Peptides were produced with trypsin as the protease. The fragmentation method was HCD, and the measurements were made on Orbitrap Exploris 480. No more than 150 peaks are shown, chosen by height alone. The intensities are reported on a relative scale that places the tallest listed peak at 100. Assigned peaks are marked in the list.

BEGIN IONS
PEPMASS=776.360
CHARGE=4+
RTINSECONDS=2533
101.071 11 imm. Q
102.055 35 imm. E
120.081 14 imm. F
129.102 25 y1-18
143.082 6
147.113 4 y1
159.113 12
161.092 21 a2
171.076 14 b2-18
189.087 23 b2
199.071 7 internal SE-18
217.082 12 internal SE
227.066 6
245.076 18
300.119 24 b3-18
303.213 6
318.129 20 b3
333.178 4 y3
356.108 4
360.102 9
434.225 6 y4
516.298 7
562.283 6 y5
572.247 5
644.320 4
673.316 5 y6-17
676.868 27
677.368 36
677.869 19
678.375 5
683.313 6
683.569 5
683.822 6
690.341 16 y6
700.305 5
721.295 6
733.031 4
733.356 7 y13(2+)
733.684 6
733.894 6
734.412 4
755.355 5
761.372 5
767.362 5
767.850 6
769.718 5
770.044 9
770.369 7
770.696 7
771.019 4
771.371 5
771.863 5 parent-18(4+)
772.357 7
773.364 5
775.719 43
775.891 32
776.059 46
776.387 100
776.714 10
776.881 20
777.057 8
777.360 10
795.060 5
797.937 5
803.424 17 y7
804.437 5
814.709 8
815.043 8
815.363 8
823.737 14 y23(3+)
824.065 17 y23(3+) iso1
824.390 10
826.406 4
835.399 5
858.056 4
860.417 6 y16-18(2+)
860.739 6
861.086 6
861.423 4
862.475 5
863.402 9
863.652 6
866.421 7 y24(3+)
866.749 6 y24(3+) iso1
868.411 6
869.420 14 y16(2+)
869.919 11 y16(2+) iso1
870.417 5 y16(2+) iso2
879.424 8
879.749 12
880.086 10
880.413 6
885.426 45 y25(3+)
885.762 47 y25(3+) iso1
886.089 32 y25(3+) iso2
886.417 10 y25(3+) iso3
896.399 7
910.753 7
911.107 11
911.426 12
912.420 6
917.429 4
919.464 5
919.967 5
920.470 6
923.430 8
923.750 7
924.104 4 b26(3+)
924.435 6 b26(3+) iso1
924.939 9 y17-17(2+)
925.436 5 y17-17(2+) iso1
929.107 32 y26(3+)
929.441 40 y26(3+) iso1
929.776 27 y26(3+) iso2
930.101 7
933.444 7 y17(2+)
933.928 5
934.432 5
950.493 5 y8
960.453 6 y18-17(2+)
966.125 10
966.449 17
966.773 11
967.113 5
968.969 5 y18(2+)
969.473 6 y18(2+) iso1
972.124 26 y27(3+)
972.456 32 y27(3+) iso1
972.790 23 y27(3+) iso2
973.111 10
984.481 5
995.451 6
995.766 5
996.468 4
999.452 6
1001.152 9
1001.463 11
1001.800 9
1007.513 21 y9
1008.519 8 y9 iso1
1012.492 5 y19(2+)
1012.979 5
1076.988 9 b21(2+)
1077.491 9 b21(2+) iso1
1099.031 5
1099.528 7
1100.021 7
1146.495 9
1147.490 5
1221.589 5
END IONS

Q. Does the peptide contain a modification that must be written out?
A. No, nothing to report.

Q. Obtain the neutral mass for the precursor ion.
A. Neutral mass: 3101.411 Da; formula: (m/z − 1.00728) × 4.

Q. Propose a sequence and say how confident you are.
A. TSEMGQSTKESAQSGKDNTQGFLQQTGEK, 99%

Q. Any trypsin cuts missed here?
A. 2 (after K9 and K16).

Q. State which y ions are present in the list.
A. y1, y3, y4, y5, y6, y7, y8, y9, y13, y16, y17, y18, y19, y23, y24, y25, y26 and y27.

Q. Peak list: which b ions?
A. b2, b3, b21 and b26.